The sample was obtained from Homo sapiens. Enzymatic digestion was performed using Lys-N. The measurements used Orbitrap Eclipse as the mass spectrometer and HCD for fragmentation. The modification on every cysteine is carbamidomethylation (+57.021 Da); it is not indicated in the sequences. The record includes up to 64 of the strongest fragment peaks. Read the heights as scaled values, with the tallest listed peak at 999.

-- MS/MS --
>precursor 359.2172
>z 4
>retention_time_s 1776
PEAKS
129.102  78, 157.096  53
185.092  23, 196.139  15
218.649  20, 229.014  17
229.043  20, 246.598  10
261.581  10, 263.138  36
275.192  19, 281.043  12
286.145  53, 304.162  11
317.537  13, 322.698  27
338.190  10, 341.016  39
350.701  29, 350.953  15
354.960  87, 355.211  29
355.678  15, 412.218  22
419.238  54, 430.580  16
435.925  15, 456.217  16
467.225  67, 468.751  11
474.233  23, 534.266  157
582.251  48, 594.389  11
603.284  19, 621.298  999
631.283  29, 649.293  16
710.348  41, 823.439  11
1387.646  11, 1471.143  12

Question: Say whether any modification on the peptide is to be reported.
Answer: No modifications to list.

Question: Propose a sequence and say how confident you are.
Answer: KKLQLIKDYRE
Certainty: 0.99

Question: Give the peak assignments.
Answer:
354.960  precursor-17^4
129.102  b_2^2
467.225  y_3
582.251  y_4
710.348  y_5
355.211  precursor-17^4+i
412.218  y_6^2
435.925  y_10^3
355.678  y_5^2
304.162  y_2
823.439  y_6

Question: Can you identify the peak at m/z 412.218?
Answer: That's y_6^2 at m/z 412.218, in other words the last 6 residues (IKDYRE), charge 2+.

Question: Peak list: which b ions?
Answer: b2.

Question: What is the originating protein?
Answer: 14-3-3 protein theta (YWHAQ, P27348), residues 74 to 84.